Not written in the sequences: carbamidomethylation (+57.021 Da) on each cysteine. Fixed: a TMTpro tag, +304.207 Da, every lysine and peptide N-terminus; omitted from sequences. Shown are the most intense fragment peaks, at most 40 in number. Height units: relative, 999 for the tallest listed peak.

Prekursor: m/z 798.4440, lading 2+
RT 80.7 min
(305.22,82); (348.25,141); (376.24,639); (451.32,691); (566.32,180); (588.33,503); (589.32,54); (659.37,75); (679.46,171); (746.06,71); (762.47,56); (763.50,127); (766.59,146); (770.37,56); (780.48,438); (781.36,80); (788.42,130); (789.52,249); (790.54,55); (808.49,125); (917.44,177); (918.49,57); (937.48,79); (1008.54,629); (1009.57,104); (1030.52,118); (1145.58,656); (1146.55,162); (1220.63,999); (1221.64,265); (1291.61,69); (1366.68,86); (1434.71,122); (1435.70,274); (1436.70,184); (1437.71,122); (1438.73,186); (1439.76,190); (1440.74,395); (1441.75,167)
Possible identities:
- APDAEELDK 0.99
Modified residues: only the fixed ones
Share of listed intensity explained: 69%
Cleavages seen: 7 of 8
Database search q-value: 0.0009
Protein: Carboxypeptidase A4 (CPA4, Q9UI42)
Explained peaks: 451.32 y1 +K, 566.32 y2 +D, 679.46 y3 +L, 808.49 y4 +E, 937.48 y5 +E, 1008.54 y6 +A, 1220.63 y8 +PD, 376.24 b1 +A, 588.33 b3 +PD, 659.37 b4 +A, 788.42 b5 +E, 917.44 b6 +E, 1030.52 b7 +L, 1145.58 b8 +D, 770.37 b5-H2O, 348.25 a1, 789.52 precursor-H2O++, 589.32 b3 iso1, 918.49 b6 iso1, 1009.57 y6 iso1, 1146.55 b8 iso1, 1221.64 y8 iso1

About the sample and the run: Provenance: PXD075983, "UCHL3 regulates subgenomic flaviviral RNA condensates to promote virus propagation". The sample was taken from Homo sapiens. Sample details: strain: HEK293; material: streptavidin pulldown of cell lysate; extract: biotinylated proteins (BASU proximity labelling, streptavidin enrichment); mixed conditions: ZIKV sfRNA-BoxB or control RNA motif, Zika virus or mock infection. Cleavage enzyme: trypsin. Setup: Q Exactive HF, CID. Low-resolution MS/MS; allow 0.5 m/z on fragment masses.